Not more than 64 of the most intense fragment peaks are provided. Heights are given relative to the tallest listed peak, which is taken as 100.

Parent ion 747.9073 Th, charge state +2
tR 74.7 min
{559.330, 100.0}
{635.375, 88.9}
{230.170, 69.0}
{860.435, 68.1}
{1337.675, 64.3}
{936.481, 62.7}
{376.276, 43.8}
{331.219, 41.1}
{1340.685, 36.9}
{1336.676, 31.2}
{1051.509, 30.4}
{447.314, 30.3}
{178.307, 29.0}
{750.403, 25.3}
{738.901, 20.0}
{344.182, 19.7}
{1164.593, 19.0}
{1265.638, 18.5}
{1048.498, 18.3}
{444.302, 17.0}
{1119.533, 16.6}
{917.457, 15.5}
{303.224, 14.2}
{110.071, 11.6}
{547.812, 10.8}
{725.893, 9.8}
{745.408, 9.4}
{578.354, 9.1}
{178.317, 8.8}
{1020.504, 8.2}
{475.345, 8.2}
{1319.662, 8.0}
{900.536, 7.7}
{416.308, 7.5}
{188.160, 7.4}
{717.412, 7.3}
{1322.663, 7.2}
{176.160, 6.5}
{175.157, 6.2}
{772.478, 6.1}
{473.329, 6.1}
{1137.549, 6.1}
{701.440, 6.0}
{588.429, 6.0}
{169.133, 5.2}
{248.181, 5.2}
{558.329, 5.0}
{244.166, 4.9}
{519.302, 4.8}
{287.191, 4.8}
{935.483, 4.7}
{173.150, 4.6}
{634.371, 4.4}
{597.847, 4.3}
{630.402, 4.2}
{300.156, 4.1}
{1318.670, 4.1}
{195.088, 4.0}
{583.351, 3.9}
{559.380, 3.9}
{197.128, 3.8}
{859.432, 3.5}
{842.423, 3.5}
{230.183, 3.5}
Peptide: (+229.16)-TIDWDGMAK(+229.16)
Assignment confidence: 99%
Modified residues: a TMT 6/10/11-plex tag on the N-terminus and a TMT 6/10/11-plex tag on K9
Elemental formula: C61[13C]8H109N13[15N]2O19S
Monoisotopic mass: 1493.7954 Da
Error: +3.1 ppm
Matched intensity: 64%
Fragment assignments:
{559.330, 100.0} b3
{635.375, 88.9} y4
{230.170, 69.0} tag ion
{860.435, 68.1} b5
{1337.675, 64.3} unknown
{936.481, 62.7} y6
{376.276, 43.8} y1
{331.219, 41.1} b1
{1340.685, 36.9} unknown
{1336.676, 31.2} unknown
{1051.509, 30.4} y7
{447.314, 30.3} y2
{178.307, 29.0} unknown
{750.403, 25.3} y5
{738.901, 20.0} prec-18^2+
{344.182, 19.7} unknown
{1164.593, 19.0} y8
{1265.638, 18.5} unknown
{1048.498, 18.3} b7
{444.302, 17.0} b2
{1119.533, 16.6} b8
{917.457, 15.5} b6
{303.224, 14.2} a1
{110.071, 11.6} unknown
{547.812, 10.8} unknown
{725.893, 9.8} unknown
{745.408, 9.4} b4
{578.354, 9.1} y3
{178.317, 8.8} unknown
{1020.504, 8.2} a7
{475.345, 8.2} unknown
{1319.662, 8.0} unknown
{900.536, 7.7} unknown
{416.308, 7.5} a2
{188.160, 7.4} unknown
{717.412, 7.3} a4
{1322.663, 7.2} unknown
{176.160, 6.5} unknown
{175.157, 6.2} unknown
{772.478, 6.1} unknown
{473.329, 6.1} unknown
{1137.549, 6.1} unknown
{701.440, 6.0} unknown
{588.429, 6.0} unknown
{169.133, 5.2} unknown
{248.181, 5.2} unknown
{558.329, 5.0} unknown
{244.166, 4.9} unknown
{519.302, 4.8} unknown
{287.191, 4.8} unknown
{935.483, 4.7} unknown
{173.150, 4.6} unknown
{634.371, 4.4} unknown
{597.847, 4.3} unknown
{630.402, 4.2} unknown
{300.156, 4.1} unknown
{1318.670, 4.1} unknown
{195.088, 4.0} unknown
{583.351, 3.9} unknown
{559.380, 3.9} unknown
{197.128, 3.8} unknown
{859.432, 3.5} unknown
{842.423, 3.5} b5-18
{230.183, 3.5} unknown

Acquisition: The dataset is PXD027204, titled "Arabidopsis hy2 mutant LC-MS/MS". Derived from Arabidopsis thaliana. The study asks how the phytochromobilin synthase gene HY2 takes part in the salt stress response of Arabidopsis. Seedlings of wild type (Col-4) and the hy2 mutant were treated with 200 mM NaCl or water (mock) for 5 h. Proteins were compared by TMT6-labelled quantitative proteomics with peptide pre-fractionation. Seedlings lysed in urea/SDS buffer, FASP digestion, TMT6 labelling, offline pre-fractionation on Ultimate 3000, nano-LC-MS/MS on Orbitrap Fusion Lumos with EASY-nLC; Proteome Discoverer 2.1 and Scaffold Q+. Recorded for this sample: strain: Col-4; material: seedlings; genotype: wild type; medium: half-strength Murashige and Skoog, 1% sucrose, agar; fraction: 5. Protein cleavage by trypsin. Acquisition details: instrument Orbitrap Fusion Lumos, fragmentation HCD.